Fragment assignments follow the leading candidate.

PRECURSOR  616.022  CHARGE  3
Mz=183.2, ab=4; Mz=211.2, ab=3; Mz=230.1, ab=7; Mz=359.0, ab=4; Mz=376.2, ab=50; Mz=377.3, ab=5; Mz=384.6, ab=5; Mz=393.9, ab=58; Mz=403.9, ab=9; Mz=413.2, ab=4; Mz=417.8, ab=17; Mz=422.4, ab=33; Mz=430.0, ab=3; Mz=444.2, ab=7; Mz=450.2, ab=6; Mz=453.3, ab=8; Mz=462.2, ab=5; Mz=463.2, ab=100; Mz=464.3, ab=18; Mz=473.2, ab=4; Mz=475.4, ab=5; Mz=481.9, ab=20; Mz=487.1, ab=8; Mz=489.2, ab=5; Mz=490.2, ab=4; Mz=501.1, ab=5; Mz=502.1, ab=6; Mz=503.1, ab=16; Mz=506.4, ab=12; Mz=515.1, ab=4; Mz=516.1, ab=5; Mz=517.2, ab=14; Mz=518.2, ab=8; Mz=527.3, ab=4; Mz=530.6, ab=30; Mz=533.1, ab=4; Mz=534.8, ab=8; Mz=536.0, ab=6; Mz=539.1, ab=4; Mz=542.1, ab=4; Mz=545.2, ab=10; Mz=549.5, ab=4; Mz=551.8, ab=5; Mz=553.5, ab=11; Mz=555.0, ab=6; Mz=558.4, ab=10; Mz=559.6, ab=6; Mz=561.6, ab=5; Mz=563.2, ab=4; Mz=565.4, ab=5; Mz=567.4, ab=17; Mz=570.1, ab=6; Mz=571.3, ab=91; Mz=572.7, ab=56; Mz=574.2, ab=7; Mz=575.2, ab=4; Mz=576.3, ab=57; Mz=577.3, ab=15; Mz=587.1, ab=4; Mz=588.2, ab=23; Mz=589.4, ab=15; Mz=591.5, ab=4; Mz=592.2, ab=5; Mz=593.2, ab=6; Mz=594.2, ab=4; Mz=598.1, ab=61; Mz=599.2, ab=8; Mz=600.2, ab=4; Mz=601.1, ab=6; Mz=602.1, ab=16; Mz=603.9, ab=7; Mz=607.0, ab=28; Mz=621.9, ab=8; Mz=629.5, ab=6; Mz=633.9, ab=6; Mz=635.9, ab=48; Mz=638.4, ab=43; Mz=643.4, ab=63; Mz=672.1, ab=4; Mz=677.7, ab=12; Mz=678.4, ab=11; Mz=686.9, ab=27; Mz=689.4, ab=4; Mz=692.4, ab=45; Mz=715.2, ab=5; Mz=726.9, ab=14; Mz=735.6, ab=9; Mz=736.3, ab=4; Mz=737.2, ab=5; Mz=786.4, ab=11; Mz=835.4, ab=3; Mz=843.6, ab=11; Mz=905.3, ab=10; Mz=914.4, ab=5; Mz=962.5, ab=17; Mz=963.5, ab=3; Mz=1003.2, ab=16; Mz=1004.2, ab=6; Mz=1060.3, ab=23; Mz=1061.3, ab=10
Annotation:
376.2,y1
463.2,y2
576.3,y3
689.4,y4
786.4,y5
393.9,y5++
422.4,y6++
506.4,y8++
638.4,y10++
571.3,b3
835.4,b5
502.1,b7++
635.9,b10++
692.4,b11++
417.8,b6-H3PO4++
453.3,b7-H3PO4++
962.5,b8-H3PO4
481.9,b8-H3PO4++
643.4,b11-H3PO4++
686.9,b12-H3PO4++
726.9,b12-H2O++
530.6,b8++ or b9-H3PO4++
377.3,y1 isotope
464.3,y2 isotope
577.3,y3 isotope
963.5,b8-H3PO4 isotope
Peptide: [+229.1629]-DLLPS[+79.9663]PAGPILSK[+229.1629]
How sure: 0.99
Modified residues: a TMT 6/10/11-plex tag on the N-terminus, phosphorylation on S5 and a TMT 6/10/11-plex tag on K13
Chemical formula: C76[13C]8H143N16[15N]2O25P
Share of listed intensity explained: 55%
Bond coverage: 8 of 12
Protein match: AF4/FMR2 family member 4 (Aff4, Q9ESC8)
Neutral mass: 1845.044 Da
Residues whose order the peaks leave open: D1-L3, P4-S5, P6-A7

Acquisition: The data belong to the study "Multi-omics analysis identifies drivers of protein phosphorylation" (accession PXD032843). Derived from Mus musculus. Proteins were digested with trypsin. Tandem mass spectra were obtained by CID. Low-resolution MS/MS; allow 0.5 m/z on fragment masses.